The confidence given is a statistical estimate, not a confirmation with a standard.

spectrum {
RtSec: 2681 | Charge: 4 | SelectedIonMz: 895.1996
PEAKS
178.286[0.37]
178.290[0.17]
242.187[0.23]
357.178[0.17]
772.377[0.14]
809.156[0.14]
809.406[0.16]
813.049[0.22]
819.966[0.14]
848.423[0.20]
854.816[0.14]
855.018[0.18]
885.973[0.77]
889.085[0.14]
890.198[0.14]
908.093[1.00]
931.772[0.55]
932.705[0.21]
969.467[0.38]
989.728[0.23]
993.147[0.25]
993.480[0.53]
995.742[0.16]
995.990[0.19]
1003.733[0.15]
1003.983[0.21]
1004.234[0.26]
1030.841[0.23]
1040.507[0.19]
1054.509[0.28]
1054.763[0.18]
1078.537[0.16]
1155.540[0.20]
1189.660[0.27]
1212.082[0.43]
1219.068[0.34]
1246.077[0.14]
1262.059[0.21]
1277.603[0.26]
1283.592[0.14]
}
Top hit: SSLSILAIAGVEPYQEKPGEEYMNEAQLAHFR [likely]
Neutral mass: 3576.769 Da
Fragment ions:
b4-H2O+	357.178
y20+++	813.049
y22+++	889.085
y23+++	908.093
y24+++	931.772
y25+++	969.467
y26+++	993.147
y26+++ iso1	993.480
y27+++	1030.841
y20++	1219.068
y21++	1283.592

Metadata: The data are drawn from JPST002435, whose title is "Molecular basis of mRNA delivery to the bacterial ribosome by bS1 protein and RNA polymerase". The sample is from Escherichia coli. Experimental condition: fraction: peptide SEC fraction 6. Cleaved with trypsin. Measured on Orbitrap Fusion Lumos (HCD).